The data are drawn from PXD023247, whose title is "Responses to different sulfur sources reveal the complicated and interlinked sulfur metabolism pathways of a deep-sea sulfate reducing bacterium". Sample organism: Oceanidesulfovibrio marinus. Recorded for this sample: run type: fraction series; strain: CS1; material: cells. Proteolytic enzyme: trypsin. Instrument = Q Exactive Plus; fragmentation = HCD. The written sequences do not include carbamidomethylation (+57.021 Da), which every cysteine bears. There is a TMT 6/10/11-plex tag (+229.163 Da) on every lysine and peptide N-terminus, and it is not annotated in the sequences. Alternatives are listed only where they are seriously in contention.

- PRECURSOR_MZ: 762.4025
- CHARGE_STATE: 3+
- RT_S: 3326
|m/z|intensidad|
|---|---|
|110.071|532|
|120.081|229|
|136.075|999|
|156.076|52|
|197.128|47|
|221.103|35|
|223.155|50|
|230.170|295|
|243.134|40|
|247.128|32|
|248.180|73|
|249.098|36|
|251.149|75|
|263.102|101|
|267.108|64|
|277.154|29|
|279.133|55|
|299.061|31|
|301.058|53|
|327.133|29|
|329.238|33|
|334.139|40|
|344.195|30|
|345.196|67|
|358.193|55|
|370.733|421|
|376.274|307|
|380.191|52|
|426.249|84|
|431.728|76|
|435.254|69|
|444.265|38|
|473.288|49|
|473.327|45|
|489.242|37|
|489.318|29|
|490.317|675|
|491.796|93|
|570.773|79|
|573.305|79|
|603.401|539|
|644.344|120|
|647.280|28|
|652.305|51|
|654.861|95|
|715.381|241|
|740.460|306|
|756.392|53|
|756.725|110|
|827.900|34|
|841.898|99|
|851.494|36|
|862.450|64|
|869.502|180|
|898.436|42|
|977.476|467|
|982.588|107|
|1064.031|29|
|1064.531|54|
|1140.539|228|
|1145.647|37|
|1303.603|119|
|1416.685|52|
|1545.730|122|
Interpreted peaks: [(376.274, "y1 +K"), (490.317, "y2 +N"), (603.401, "y3 +L"), (740.460, "y4 +H"), (370.733, "y4++"), (869.502, "y5 +E"), (435.254, "y5++"), (982.588, "y6 +L"), (491.796, "y6++"), (1145.647, "y7 +Y"), (654.861, "y8++ +Y"), (345.196, "b1 +D"), (444.265, "b2 +V"), (573.305, "b3 +E"), (644.344, "b4 +A"), (715.381, "b5 +A"), (862.450, "b6 +F"), (977.476, "b7 +D"), (1140.539, "b8 +Y"), (1303.603, "b9 +Y"), (1416.685, "b10 +L"), (1545.730, "b11 +E"), (841.898, "b12++ +H"), (898.436, "b13++ +L"), (473.288, "y2-NH3"), (851.494, "y5-H2O"), (426.249, "b2-H2O"), (756.392, "prec-H2O+++"), (756.725, "prec-NH3+++"), (223.155, "internal-HL-CO"), (243.134, "internal-LE"), (249.098, "internal-EH-H2O"), (251.149, "internal-HL"), (263.102, "internal-FD"), (267.108, "internal-EH"), (277.154, "internal-YL"), (327.133, "internal-YY"), (334.139, "internal-AFD"), (380.191, "internal-LEH"), (110.071, "immonium H"), (120.081, "immonium F"), (136.075, "immonium Y"), (230.170, "intact tag")]
Proposed peptide: DVEAAFDYYLEHLNK
Confidence in the match: firm, 99%
Monoisotopic mass: 2284.1781 Da
Cleavages seen: 14 of 14
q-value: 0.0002
Observed mass: 2284.186 Da